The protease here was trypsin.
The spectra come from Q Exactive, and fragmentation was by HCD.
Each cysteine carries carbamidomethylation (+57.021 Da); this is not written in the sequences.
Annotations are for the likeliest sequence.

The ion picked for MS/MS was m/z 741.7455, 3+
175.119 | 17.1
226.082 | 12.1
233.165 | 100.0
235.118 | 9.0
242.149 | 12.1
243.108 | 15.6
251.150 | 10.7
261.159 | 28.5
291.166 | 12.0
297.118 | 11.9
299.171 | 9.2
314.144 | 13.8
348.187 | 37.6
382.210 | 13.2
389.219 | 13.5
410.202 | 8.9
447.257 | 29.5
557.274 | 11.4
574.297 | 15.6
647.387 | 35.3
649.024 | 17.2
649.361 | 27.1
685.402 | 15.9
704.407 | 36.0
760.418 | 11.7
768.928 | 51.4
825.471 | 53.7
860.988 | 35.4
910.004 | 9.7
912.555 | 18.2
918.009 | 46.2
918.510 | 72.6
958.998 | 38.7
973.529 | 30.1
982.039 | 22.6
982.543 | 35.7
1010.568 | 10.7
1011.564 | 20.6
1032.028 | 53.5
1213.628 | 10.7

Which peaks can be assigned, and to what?
y(3) +GSK	291.166
y(4) +G	348.187
y(5) +V	447.257
y(10)	912.555
y(13)^2 +PQR	647.387
y(14)^2 +N	704.407
y(15)^2 +E	768.928
y(16)^2 +I	825.471
y(17)^2 +A	860.988
y(18)^2 +N	918.009
y(19)^2 +Q	982.039
b(2) +FL	261.159
b(3) +Q	389.219
b(5) +NA	574.297
y(15)-NH3^2	760.418
y(19)-NH3^2	973.529
b(5)-NH3	557.274
a(2)	233.165
int LQ	242.149
int QN	243.108
int NAI	299.171
int QNA	314.144
y(18)^2+i	918.510
y(19)^2+i	982.543

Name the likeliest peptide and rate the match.
  FLQNAIENPQRPLAAIVGGSK (prob. 99%)

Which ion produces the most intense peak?
m/z 233.165 is labelled a(2), which refers to the first 2 residues (FL), charge 1+, minus CO.

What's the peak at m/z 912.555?
The ion at m/z 912.555 is y(10), corresponding to the last 10 residues (PLAAIVGGSK), charge 1+.

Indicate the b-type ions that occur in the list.
b2, b3 and b5.

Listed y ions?
y3, y4, y5, y10, y13, y14, y15, y16, y17, y18 and y19.